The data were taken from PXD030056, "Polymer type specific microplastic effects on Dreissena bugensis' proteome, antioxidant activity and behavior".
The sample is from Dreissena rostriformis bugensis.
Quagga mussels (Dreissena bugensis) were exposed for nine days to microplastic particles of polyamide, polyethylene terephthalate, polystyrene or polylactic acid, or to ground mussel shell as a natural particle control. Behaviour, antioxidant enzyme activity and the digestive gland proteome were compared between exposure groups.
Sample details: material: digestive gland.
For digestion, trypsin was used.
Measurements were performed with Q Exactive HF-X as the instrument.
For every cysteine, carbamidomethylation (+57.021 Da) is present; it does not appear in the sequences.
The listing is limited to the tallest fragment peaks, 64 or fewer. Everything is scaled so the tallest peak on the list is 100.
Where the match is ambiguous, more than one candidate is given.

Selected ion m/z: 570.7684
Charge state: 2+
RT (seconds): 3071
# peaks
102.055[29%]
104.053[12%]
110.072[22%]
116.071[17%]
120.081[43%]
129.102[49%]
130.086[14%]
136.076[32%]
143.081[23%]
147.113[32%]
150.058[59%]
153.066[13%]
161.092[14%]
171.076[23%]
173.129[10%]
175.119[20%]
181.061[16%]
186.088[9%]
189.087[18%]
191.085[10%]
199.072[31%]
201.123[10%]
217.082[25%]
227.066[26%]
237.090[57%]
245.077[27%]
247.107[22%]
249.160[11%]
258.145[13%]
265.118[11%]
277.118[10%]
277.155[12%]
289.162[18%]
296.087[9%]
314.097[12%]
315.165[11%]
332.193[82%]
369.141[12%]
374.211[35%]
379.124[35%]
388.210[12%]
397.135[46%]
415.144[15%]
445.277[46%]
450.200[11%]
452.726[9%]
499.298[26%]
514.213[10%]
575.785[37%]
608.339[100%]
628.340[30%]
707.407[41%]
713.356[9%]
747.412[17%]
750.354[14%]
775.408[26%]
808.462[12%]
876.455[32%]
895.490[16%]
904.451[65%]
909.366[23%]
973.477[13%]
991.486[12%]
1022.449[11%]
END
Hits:
* KRVDEFESM (prob. 0.99)
Modified residues: none | Calculated mass: 1139.5281 Da | Intensity explained: 28% | Bonds covered: 5 of 8 | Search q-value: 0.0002 | Protein match: FERM domain-containing protein (DPMN_055454, A0A9D4CQT9) | Neutral mass: 1139.522 Da
Interpreted peaks: [(904.451, "b7"), (150.058, "y1"), (237.090, "y2"), (120.081, "immonium F"), (876.455, "a7"), (628.340, "b5"), (102.055, "immonium E"), (499.298, "b4"), (775.408, "b6"), (747.412, "a6"), (973.477, "b8-18"), (991.486, "b8"), (104.053, "immonium M"), (388.210, "b6^2"), (452.726, "b7^2")]